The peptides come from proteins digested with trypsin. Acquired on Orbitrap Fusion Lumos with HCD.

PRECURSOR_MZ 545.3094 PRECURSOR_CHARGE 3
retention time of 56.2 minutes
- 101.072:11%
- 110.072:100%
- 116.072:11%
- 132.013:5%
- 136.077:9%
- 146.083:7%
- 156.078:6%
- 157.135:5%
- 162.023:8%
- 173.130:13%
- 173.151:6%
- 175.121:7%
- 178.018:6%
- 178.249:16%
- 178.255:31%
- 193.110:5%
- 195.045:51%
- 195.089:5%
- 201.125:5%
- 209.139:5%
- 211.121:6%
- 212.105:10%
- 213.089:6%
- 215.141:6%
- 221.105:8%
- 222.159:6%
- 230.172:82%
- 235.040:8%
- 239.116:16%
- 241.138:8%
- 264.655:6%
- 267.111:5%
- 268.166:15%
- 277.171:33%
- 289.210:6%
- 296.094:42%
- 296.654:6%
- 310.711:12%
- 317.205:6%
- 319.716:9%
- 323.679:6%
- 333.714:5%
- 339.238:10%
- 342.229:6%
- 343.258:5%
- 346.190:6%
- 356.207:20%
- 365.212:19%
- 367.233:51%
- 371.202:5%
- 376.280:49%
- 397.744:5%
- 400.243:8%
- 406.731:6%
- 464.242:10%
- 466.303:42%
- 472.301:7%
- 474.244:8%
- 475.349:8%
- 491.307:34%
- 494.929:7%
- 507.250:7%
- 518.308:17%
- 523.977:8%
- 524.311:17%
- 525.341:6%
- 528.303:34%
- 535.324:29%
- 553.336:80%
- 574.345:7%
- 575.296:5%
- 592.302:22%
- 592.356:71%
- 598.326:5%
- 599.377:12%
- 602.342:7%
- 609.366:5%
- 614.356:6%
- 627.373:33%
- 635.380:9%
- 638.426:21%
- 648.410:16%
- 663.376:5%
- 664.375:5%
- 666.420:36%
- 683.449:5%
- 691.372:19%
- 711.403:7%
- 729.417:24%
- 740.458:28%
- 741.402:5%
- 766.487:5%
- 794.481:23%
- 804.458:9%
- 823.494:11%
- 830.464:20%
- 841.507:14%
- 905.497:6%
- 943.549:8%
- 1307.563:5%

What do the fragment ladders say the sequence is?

Precursor (3+) at m/z 545.3094: neutral mass 1632.906 Da.

The y series is read from the C-terminus and starts from water plus a proton (19.018):
y1 376.280: +357.262 = K(+229.16)
y2 491.307: +115.027 = D
y3 592.356: +101.049 = T
y4 729.417: +137.061 = H
y5 830.464: +101.047 = T
y6 943.549: +113.085 = L/I
MH+ exceeds the last y ion by 690.36, corresponding to an unresolved gap

b series, N-terminal end first, starting from the mass of a proton (1.007):
b1 317.205: +316.198 = S with the terminal +229.16
b2 464.242: +147.037 = M(+15.99)
b3 592.302: +128.060 = Q
b4 691.372: +99.070 = V
b5 804.458: +113.086 = L/I
b6 905.497: +101.039 = T

The peptide in the match is [TMT6plex]-SM[Oxidation]QVLTHTDK[TMT6plex], at 1632.891 Da by calculation. Caveat: nothing in these steps tells L from I.

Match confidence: 99%
Annotation: Imm-Q = 101.072 | Imm-H = 110.072 | intact tag = 230.172 | a_1 = 289.210 | b_1 = 317.205 | y_4-H2O++ = 356.207 | y_4++ = 365.212 | y_1 = 376.280 | b_2-CH4SO = 400.243 | y_5-H2O++ = 406.731 | b_2 = 464.242 | y_2 = 491.307 | p-CH4SO+++ = 523.977 | b_3-CH4SO = 528.303 | y_3-H2O = 574.345 | b_3 = 592.302 | y_3 = 592.356 | b_4-CH4SO = 627.373 | a_4 = 663.376 | b_4 = 691.372 | y_4-H2O = 711.403 | y_4 = 729.417 | b_5-CH4SO = 740.458 | b_5 = 804.458 | y_5 = 830.464 | b_6-CH4SO = 841.507 | b_6 = 905.497 | y_6 = 943.549